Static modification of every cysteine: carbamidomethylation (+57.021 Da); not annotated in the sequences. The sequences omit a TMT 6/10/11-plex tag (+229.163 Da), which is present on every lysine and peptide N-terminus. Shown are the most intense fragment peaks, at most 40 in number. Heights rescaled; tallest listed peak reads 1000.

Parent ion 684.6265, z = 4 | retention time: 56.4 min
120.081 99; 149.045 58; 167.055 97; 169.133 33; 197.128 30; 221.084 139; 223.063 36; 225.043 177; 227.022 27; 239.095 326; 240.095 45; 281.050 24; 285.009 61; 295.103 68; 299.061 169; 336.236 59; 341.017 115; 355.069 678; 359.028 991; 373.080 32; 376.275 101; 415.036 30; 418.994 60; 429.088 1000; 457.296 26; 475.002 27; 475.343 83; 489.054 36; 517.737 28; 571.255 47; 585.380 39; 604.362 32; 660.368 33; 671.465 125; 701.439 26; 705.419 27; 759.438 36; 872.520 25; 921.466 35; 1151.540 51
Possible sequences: {"NIFTSEDDVSGVITDIEPVVK": 0.90}
Chemical formula: C116[13C]8H201N25[15N]2O41
Calculated monoisotopic mass: 2734.4682 Da
Bond coverage: 6 of 20
Order not fixed by the main ion series: N1-I2, T4-D8, V9-E17, P18-V19
Fragment ions: y4 (671.47); y1 (376.28); immonium F (120.08); y2 (475.34); y4++ (336.24); b8 (1151.54); b3 (604.36); b2 (457.30)

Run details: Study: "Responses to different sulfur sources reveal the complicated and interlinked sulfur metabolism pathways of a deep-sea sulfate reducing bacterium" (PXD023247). organism=Oceanidesulfovibrio marinus. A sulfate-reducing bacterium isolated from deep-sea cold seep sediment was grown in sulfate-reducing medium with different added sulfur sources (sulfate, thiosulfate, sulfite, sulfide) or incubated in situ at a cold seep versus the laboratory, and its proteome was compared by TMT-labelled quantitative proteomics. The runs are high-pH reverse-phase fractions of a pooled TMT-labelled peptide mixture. The sample was digested using trypsin. Instrument: Q Exactive Plus, HCD.